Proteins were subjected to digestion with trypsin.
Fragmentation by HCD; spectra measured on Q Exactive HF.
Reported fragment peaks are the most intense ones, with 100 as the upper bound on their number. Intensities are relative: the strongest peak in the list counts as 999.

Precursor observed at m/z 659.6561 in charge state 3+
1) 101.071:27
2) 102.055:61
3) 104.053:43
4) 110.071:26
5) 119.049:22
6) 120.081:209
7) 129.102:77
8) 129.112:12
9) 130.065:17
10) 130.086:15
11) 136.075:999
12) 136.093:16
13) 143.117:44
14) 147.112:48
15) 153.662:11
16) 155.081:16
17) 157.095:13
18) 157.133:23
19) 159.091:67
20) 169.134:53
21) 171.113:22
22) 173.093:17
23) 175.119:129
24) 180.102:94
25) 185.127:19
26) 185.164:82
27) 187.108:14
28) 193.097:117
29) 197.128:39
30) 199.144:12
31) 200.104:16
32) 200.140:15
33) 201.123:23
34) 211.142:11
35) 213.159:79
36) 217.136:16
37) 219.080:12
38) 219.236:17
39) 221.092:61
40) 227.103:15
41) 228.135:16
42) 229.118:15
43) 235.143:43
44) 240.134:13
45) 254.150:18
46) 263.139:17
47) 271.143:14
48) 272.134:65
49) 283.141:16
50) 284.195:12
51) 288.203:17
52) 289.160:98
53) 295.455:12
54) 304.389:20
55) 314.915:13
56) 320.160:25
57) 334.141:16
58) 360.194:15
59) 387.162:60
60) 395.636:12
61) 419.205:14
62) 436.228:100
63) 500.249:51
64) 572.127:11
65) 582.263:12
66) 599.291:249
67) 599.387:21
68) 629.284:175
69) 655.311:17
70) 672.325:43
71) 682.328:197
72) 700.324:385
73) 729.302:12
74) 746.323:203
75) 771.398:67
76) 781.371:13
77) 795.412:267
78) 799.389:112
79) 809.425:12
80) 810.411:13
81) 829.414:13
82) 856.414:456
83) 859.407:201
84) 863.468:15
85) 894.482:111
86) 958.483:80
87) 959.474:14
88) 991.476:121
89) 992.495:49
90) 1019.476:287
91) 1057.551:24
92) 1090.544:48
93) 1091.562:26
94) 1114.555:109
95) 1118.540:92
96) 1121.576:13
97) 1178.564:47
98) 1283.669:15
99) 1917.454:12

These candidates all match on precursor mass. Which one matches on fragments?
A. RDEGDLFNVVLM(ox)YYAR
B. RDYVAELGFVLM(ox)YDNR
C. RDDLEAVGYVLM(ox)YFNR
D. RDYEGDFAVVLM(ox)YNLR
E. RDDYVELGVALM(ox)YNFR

Select C (RDDLEAVGYVLM(ox)YFNR). Matches (b and y ions) = 2 for A, 3 for B, 17 for C, 3 for D and 8 for E.

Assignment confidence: almost certain, 99%
Fragment assignments:
m/z 136.08: imm. Y
m/z 856.41: b(8)
m/z 700.32: b(6)
m/z 1019.48: b(9)
m/z 795.41: y(6)-CH4SO
m/z 599.29: y(4)
m/z 120.08: imm. F
m/z 746.32: y(5)
m/z 859.41: y(6)
m/z 682.33: y(5)-CH4SO
m/z 629.28: b(5)
m/z 175.12: y(1)
m/z 991.48: a(9)
m/z 193.10: int. GY-CO
m/z 799.39: b(7)
m/z 894.48: y(7)-CH4SO
m/z 1114.56: y(9)-CH4SO
m/z 436.23: y(3)
m/z 289.16: y(2)
m/z 1118.54: b(10)
m/z 185.16: int. VL-CO
m/z 958.48: y(7)
m/z 213.16: int. VL
m/z 129.10: int. VG-CO
m/z 771.40: a(7)
m/z 272.13: b(2)
m/z 102.06: imm. E
m/z 221.09: int. GY
m/z 387.16: b(3)
m/z 500.25: b(4)
m/z 1090.54: a(10)
m/z 1178.56: y(9)
m/z 143.12: int. AV-CO
m/z 672.33: a(6)
m/z 235.14: int. YV-CO
m/z 104.05: imm. M
m/z 320.16: int. VGY
m/z 201.12: int. DL-CO
m/z 171.11: int. AV
m/z 263.14: int. YV
m/z 228.14: int. AVG
m/z 360.19: int. VLM(ox)
m/z 229.12: int. DL
m/z 419.21: y(3)-NH3
m/z 157.10: int. VG
m/z 781.37: b(7)-H2O
m/z 582.26: y(4)-NH3
m/z 729.30: y(5)-NH3
m/z 129.11: a(1)